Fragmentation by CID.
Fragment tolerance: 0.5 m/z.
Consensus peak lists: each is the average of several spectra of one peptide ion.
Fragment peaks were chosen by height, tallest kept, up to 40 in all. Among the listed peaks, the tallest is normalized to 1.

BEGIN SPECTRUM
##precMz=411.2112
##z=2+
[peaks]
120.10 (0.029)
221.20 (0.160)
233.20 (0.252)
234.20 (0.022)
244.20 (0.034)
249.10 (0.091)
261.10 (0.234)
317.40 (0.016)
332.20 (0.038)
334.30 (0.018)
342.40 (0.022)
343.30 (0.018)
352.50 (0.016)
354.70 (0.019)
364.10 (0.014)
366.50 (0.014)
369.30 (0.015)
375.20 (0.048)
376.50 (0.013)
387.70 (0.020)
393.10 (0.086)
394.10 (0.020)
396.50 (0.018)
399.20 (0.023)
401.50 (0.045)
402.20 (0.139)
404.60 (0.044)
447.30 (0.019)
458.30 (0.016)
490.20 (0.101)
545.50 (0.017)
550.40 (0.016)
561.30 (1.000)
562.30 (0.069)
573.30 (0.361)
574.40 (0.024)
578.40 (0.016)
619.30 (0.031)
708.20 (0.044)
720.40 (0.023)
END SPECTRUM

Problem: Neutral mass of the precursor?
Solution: The value is 820.408 Da, the product of (m/z − 1.00728) and 2.

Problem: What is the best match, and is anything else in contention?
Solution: LFADAER [0.95]

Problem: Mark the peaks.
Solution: {"y3": 375.20, "y4": 490.20, "y5": 561.30, "y6": 708.20, "b2": 261.10, "b3": 332.20, "a2": 233.20, "a6": 619.30, "parent-H2O²⁺": 402.20, "immonium F": 120.10, "y5 isotope": 562.30}

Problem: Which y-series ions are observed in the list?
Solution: y3, y4, y5 and y6.

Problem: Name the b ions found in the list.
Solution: b2 and b3.

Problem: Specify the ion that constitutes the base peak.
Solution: m/z 561.30: y5, the last 5 residues (ADAER), charge 1+.